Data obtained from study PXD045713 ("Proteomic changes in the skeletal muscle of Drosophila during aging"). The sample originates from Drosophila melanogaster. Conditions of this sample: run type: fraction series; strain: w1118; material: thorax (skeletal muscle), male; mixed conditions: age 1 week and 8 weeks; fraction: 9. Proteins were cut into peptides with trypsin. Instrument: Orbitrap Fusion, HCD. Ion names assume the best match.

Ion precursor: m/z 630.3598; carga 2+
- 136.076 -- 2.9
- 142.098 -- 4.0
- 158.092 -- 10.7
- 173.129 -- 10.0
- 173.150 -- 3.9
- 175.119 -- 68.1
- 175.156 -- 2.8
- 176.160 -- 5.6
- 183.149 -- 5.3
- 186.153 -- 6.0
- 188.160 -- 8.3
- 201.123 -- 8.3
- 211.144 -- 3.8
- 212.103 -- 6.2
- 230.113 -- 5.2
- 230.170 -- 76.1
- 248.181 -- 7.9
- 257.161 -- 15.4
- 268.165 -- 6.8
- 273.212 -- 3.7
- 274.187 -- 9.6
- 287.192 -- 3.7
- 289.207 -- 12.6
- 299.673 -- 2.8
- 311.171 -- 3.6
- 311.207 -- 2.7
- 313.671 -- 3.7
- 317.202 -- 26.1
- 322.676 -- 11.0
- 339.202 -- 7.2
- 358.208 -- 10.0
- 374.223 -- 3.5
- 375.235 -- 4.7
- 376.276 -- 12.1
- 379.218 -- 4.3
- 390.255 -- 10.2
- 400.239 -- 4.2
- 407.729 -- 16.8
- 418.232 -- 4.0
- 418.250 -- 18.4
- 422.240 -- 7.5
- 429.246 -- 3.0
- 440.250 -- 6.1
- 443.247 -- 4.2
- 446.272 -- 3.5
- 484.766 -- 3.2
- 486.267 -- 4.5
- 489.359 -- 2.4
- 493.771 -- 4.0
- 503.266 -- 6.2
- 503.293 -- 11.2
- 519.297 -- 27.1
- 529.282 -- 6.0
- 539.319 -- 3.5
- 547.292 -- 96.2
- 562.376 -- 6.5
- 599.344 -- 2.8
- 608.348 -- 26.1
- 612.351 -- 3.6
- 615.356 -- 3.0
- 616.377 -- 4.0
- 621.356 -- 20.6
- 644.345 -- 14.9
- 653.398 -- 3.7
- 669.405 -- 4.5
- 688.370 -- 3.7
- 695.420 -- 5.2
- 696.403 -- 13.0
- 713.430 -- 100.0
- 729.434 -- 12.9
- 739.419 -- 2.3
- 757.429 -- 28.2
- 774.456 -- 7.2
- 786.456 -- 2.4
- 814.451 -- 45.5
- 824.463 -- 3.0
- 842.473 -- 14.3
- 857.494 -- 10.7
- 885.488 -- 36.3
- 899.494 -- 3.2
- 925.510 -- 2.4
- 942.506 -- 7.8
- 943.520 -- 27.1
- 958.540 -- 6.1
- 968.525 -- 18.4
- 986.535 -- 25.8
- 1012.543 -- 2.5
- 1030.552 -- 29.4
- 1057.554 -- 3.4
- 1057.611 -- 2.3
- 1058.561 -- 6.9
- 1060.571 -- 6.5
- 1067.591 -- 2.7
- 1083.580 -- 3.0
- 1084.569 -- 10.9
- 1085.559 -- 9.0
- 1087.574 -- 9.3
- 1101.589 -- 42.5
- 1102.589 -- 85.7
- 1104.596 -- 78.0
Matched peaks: y1-NH3 = 158.092; internal TV-CO = 173.129; y1 = 175.119; internal PL-CO = 183.149; internal TV = 201.123; internal PL = 211.144; internal GAT-H2O = 212.103; internal GAT = 230.113; cleaved tag = 230.170; y2-NH3 = 257.161; internal PLG = 268.165; y2 = 274.187; a1 = 289.207; b1 = 317.202; internal PLGA = 339.202; y3-NH3 = 358.208; y3 = 375.235; a2 = 390.255; b2-H2O = 400.239; b2 = 418.250; y4-NH3 = 429.246; internal PLGAT = 440.250; y4 = 446.272; y5-NH3 = 486.267; y5 = 503.293; a3 = 519.297; b3-H2O = 529.282; internal PLGATV = 539.319; b3 = 547.292; y6 = 616.377; precursor-H2O++ = 621.356; b4 = 644.345; y7-H2O = 695.420; y7-NH3 = 696.403; y7 = 713.430; a5 = 729.434; b5-H2O = 739.419; b5 = 757.429; a6 = 786.456; b6 = 814.451; y8-H2O = 824.463; y8 = 842.473; a7 = 857.494; b7 = 885.488; y9-H2O = 925.510; y9 = 943.520; a8 = 958.540; b8-H2O = 968.525; b8 = 986.535; b9-H2O = 1067.591
Ranked matches:
* (+229.16)-STEPLGATVR (confidence 99%)
Formula: C51[13C]4H95N14[15N]O18 | Theoretical neutral mass: 1258.7084 Da | Precursor error: -2.7 ppm | Species: Drosophila melanogaster | Observed mass: 1258.705 Da | Residues the ladder does not order: none